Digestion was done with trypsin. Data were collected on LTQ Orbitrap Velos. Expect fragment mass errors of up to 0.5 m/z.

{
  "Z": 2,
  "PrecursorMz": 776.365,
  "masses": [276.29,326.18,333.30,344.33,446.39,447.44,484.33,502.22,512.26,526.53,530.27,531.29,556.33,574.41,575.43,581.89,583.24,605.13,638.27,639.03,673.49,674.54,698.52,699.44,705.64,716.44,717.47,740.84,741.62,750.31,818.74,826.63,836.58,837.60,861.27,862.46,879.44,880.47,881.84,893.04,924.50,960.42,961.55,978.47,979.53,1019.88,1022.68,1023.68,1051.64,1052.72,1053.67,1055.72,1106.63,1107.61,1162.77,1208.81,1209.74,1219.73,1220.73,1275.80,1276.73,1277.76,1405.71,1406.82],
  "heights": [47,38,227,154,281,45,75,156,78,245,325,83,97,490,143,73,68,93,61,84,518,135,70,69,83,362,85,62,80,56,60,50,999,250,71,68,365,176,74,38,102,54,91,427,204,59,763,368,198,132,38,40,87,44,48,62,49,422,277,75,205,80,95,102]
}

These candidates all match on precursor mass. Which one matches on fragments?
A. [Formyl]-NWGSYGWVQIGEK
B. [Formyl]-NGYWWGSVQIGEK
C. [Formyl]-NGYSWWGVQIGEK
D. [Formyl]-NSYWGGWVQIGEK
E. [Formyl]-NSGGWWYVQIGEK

Selected: E, [Formyl]-NSGGWWYVQIGEK.

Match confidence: 90%
Assignments: 836.58 (y7), 1022.68 (y8), 673.49 (y6), 574.41 (y5), 978.47 (b8), 1219.73 (b10), 1023.68 (y8 isotope), 879.44 (b7), 716.44 (b6), 530.27 (b5), 446.39 (y4), 1220.73 (b10 isotope), 837.60 (y7 isotope), 333.30 (y3), 1276.73 (b11), 979.53 (b8 isotope), 880.47 (b7 isotope), 502.22 (a5), 344.33 (b4), 575.43 (y5 isotope), 674.54 (y6 isotope), 1406.82 (b12 isotope), 556.33 (y5-H2O), 1405.71 (b12), 605.13 (y9++), 961.55 (b8-NH3), 1106.63 (b9), 717.47 (b6 isotope), 705.64 (y12++), 531.29 (b5 isotope), 1277.76 (b11 isotope), 512.26 (b5-H2O), 698.52 (b6-H2O), 1208.81 (y9), 960.42 (b8-H2O), 1209.74 (y9 isotope), 276.29 (y2), 447.44 (y4 isotope), 1107.61 (b9 isotope), 326.18 (b4-H2O)